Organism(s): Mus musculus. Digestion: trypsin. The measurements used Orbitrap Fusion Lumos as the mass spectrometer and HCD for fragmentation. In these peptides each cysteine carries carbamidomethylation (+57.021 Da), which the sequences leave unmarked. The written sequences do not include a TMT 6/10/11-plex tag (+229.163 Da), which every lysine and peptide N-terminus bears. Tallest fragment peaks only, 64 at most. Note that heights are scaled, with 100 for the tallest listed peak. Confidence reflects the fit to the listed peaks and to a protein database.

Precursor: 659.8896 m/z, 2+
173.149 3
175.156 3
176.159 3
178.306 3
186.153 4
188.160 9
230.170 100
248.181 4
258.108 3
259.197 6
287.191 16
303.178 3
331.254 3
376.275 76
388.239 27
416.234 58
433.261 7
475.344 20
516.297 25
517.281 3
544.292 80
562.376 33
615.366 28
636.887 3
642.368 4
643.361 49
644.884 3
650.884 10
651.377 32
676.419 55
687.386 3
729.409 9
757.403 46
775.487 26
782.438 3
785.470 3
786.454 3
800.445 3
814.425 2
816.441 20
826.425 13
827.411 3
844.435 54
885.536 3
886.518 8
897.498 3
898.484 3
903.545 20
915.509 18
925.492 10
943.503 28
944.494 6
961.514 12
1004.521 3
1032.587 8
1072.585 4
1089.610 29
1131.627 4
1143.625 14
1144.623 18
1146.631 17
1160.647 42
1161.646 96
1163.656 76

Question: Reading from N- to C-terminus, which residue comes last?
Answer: K = lysine.

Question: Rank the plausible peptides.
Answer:
1. GEQVNSVK (confident, 99%)

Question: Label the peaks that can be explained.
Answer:
m/z 376.28: y1
m/z 475.34: y2
m/z 562.38: y3
m/z 676.42: y4
m/z 775.49: y5
m/z 903.55: y6
m/z 1032.59: y7
m/z 287.19: b1
m/z 416.23: b2
m/z 544.29: b3
m/z 643.36: b4
m/z 757.40: b5
m/z 844.44: b6
m/z 943.50: b7
m/z 885.54: y6-H2O
m/z 886.52: y6-NH3
m/z 826.43: b6-H2O
m/z 827.41: b6-NH3
m/z 925.49: b7-H2O
m/z 259.20: a1
m/z 388.24: a2
m/z 516.30: a3
m/z 615.37: a4
m/z 729.41: a5
m/z 816.44: a6
m/z 915.51: a7
m/z 650.88: precursor-H2O²⁺
m/z 651.38: precursor-NH3²⁺
m/z 258.11: internal EQ
m/z 230.17: intact tag

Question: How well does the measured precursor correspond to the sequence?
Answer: Theoretical m/z = 659.8902, thus error = -0.9 ppm.

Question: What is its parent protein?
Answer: Unconventional myosin-Ia (Myo1a, O88329), residues 125 to 132.

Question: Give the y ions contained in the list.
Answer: y1, y2, y3, y4, y5, y6 and y7.

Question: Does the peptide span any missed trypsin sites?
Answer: No missed sites.